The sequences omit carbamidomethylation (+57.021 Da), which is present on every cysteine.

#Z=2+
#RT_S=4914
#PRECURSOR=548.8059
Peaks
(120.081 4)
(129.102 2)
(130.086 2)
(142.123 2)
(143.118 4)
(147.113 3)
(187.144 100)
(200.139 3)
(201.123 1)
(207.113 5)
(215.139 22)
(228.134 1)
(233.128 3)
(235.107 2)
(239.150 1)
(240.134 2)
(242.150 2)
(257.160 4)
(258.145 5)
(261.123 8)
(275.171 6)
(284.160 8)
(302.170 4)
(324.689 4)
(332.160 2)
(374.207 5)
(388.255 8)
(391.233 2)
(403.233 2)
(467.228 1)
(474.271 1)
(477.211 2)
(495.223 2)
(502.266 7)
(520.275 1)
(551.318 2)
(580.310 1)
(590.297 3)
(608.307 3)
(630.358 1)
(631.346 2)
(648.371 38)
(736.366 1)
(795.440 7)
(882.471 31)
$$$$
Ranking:
1. TLSFLM(+15.99)QLK (confidence 55%)
2. TLSFLM(+15.99)LQK (confidence 40%)
These differ by one swap of neighbours.
Measured neutral mass: 1095.597 Da
Labelled peaks for the leading candidate: 120.081 = imm(F), 129.102 = y1-18, 130.086 = y1-17, 147.113 = y1, 187.144 = a2, 201.123 = internal LS, 207.113 = internal SF-28, 215.139 = b2, 235.107 = internal SF, 242.150 = internal QL, 284.160 = b3-18, 302.170 = b3, 324.689 = y5^2, 388.255 = y3, 495.223 = internal SFLM(+15.99), 502.266 = internal LM(+15.99)QL, 631.346 = y5-17, 648.371 = y5, 795.440 = y6, 882.471 = y7

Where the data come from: Taxonomy: Phaffia rhodozyma. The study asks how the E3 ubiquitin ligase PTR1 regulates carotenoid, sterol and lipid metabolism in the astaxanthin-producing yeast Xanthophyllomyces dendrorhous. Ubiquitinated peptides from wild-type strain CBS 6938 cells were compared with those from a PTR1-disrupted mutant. The sample: strain: CBS 6938; material: cells; time: 12 h culture; extract: K-ε-GG ubiquitin remnant peptide enrichment. Protease used: trypsin. Fragmentation was carried out by HCD, with Q Exactive HF-X as the instrument.